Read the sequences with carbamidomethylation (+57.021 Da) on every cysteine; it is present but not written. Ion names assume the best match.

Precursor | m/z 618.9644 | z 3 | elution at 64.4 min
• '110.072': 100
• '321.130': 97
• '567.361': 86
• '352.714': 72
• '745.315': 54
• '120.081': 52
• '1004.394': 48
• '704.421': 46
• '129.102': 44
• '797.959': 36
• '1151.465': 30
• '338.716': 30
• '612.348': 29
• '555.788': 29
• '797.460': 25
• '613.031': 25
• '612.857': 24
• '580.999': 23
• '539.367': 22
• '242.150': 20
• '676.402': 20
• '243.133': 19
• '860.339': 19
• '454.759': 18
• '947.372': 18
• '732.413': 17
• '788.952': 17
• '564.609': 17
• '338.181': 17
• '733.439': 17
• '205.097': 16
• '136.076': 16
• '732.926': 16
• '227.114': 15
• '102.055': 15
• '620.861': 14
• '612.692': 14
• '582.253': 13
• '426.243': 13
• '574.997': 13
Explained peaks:
- y2, 338.181
- y4, 582.253
- y5, 745.315
- y6, 860.339
- y7, 947.372
- y8, 1004.394
- y9, 1151.465
- b5, 567.361
- b6, 704.421
- b6++, 352.714
- b7++, 426.243
- b8++, 454.759
- b10++, 555.788
- b2-NH3, 227.114
- a5, 539.367
- internal FG, 205.097
- immonium E, 102.055
- immonium H, 110.072
- immonium F, 120.081
- immonium Y, 136.076
Matches:
- SRPIIHFGSDYEDRY	0.99
Mods: none; Chemical formula: C83H119N23O26; Theoretical neutral mass: 1853.8697 Da; Organism: Homo sapiens; Specificity: one end was not made by the enzyme; Order taken from the database: S1-I5, E12-D13, R14-Y15

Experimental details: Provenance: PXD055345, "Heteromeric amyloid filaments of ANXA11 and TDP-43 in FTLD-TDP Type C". Sample origin: Homo sapiens. Sample details: material: prefrontal cortex, sarkosyl-insoluble filament extract; clinical group: FTLD-TDP type C; extract: sarkosyl-insoluble, chymotrypsin digest; fraction: 3. Protease for the digest: chymotrypsin. The measurements used Q Exactive Plus as the mass spectrometer and HCD for fragmentation.